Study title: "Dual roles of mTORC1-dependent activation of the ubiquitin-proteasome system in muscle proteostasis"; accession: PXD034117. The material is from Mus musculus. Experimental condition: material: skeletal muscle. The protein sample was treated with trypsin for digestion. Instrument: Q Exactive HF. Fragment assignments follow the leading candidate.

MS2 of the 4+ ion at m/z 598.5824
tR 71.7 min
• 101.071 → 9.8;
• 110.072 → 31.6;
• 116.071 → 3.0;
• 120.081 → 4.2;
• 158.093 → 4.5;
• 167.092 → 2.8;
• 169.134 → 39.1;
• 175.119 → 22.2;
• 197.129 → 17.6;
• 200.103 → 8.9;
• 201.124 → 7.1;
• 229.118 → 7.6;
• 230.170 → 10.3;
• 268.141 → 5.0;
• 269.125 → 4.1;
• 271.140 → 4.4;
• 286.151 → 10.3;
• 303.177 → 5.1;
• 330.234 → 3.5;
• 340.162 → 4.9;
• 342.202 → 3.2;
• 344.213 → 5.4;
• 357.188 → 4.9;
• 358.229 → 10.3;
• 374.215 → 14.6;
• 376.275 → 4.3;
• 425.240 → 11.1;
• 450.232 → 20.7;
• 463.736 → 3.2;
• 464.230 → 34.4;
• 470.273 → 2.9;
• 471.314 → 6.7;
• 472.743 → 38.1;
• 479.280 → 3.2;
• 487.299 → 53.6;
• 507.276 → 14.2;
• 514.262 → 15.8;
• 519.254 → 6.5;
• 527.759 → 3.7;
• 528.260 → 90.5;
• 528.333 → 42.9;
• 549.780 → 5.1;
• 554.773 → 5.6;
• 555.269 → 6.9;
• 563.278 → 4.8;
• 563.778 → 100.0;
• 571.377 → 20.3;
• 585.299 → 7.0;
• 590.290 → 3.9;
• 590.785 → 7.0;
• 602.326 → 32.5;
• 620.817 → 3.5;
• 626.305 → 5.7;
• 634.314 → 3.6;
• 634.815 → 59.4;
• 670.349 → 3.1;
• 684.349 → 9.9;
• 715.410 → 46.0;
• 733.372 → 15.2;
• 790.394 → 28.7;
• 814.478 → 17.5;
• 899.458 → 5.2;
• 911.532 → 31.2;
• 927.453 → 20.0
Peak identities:
y(1) +R	175.119
y(2) +Q	303.177
y(3) +A	374.215
y(4) +L	487.299
y(5) +D	602.326
y(6) +L	715.410
y(7) +V	814.478
y(8) +P	911.532
b(1) +[TMT6plex]-N	344.213
b(2) +Y	507.276
b(4) +PE	733.372
b(5) +G	790.394
b(6) +H	927.453
b(6)^2+	464.230
b(7)^2+ +Q	528.260
b(8)^2+ +A	563.778
b(10)^2+ +AA	634.815
b(11)^2+ +V	684.349
y(1)-17	158.093
y(2)-17	286.151
y(3)-17	357.188
y(4)-17	470.273
y(5)-17	585.299
b(7)-18^2+	519.254
b(8)-18^2+	554.773
b(8)-17^2+	555.269
b(9)-18^2+	590.290
b(9)-17^2+	590.785
b(10)-17^2+	626.305
a(2)	479.280
a(6)	899.458
internal-PV-28	169.134
internal-PV	197.129
internal-QA	200.103
internal-LD-28	201.124
internal-LD	229.118
internal-QAA	271.140
internal-LDL	342.202
internal-PVLD	425.240
Imm-Q	101.071
Imm-H	110.072
whole tag	230.170
Best hit: [TMT6plex]-NYPEGHQAAAVLPVLDLAQR (99%)
Modifications: a TMT 6/10/11-plex tag on the N-terminus | Error: +4.0 ppm | Explained intensity: 79% | Cleavages seen: 17 of 19 | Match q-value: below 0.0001 | Source protein: NADH dehydrogenase [ubiquinone] flavoprotein 2, mitochondrial (Ndufv2, Q9D6J6) | Location: 68-87 | Measured neutral mass: 2390.300 Da | Order not shown by the fragments: P3-E4